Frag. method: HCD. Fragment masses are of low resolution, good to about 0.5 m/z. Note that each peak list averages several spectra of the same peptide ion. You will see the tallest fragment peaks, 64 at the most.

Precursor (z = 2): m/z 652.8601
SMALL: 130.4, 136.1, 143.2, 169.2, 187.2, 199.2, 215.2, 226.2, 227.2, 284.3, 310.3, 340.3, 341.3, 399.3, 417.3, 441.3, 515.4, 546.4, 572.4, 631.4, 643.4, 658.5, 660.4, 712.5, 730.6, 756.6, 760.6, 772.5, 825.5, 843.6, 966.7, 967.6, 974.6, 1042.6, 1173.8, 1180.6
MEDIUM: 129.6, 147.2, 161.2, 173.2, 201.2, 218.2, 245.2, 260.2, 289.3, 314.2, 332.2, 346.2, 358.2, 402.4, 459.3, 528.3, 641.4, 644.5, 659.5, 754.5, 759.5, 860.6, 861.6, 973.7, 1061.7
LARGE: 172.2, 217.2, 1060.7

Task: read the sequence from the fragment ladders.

Neutral precursor mass: 1303.706 Da, from m/z 652.8601 at charge 2+.

Reading from the C-terminal end, the y series starts at water plus a proton (19.018):
y1 147.2: +128.2 = K/Q
y2 218.2: +71.0 = A
y3 289.3: +71.1 = A
y4 402.4: +113.1 = L/I
y5 515.4: +113.0 = L/I
y7 759.5: +244.1 = a gap that may be D + E, or F + P, or L/I + M, or M(+15.99) + P (this step gives no order)
y8 860.6: +101.1 = T
y9 973.7: +113.1 = L/I
y10 1060.7: +87.0 = S
y11 1173.8: +113.1 = L/I
Taking the last y ion from MH+ leaves 130.9 = M

b series | from N-terminus | start H+ (1.007):
b2 245.2: +244.2 = a gap that may be D + E, or F + P, or L/I + M, or M(+15.99) + P (this step gives no order)
b3 332.2: +87.0 = S
b5 546.4: +214.2 = a gap that may be D + V, or L/I + T (this step gives no order)

Partial sequence: MLSLT<244.1>LLAA(K/Q). L stands for leucine or isoleucine, which have the same mass.

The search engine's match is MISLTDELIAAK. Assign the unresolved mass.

DE accounts for the 244.1 gap (calc. 244.070).
Its calculated mass is 1303.706 Da, and the precursor gives 1303.706.

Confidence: 99%
Marked peaks: y1 = 147.2; y2-NH3 = 201.2; a2 = 217.2; y2 = 218.2; b2-H2O = 227.2; b2 = 245.2; y3 = 289.3; b3-H2O = 314.2; b3 = 332.2; y4 = 402.4; a4 = 417.3; y5 = 515.4; b5-H2O = 528.3; b5 = 546.4; b6-H2O = 643.4; y7 = 759.5; y7 M+1 = 760.6; b7-H2O = 772.5; y8-NH3 = 843.6; y8 = 860.6; y8 M+1 = 861.6; y9 = 973.7; y9 M+1 = 974.6; y10-H2O = 1042.6; y10 = 1060.7; y10 M+1 = 1061.7; y11 = 1173.8